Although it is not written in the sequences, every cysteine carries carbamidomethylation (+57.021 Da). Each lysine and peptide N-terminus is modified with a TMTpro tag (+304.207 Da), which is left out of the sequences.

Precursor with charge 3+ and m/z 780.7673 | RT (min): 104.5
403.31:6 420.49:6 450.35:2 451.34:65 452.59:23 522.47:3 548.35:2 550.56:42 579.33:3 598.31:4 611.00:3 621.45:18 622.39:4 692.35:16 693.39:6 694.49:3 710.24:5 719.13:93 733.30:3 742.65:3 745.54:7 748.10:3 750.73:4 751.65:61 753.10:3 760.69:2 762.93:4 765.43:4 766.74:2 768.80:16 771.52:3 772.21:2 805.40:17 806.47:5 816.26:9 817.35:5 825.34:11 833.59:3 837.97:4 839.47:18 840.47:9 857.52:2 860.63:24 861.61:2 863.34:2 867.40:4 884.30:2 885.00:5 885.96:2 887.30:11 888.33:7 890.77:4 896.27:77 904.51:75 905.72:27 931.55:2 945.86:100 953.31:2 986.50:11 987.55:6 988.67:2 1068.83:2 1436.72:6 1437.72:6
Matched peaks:
y1+ +K 451.34
y2+ +V 550.56
y3+ +A 621.45
y5+ +FA 839.47
y11+ 1436.72
y11++ 719.13
y12++ +V 768.80
b2+ +NC 579.33
b4+ +II 805.40
b5+ +V 904.51
b11++ 751.65
b13++ +FA 860.63
b14++ +A 896.27
b15++ +V 945.86
b3+ or y4+ 692.35
y13++ or b12++ 825.34
y3+ isotope 622.39
b4+ isotope 806.47
y5+ isotope 840.47
y11+ isotope 1437.72
Match: NCIIVPN[Deamidated]GDNVFAAVK
Assignment confidence: likely, 70%
Not ruled out: NCIIVPNGDN[Deamidated]VFAAVK (unlikely, 15%)

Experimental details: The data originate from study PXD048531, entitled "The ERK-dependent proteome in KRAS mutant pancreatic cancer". Sample source (organism): Homo sapiens. Sample conditions: material: cultured cells; health: pancreatic ductal adenocarcinoma (KRAS mutant); extract: total peptides (global proteome); multiplexed conditions: SCH772984 1 uM vs vehicle (DMSO), 1 h and 24 h; fraction: 8. Digestion enzyme: trypsin. Instrument used: Orbitrap Fusion Lumos. Fragmentation used: CID. Fragment masses are of low resolution, good to about 0.5 m/z.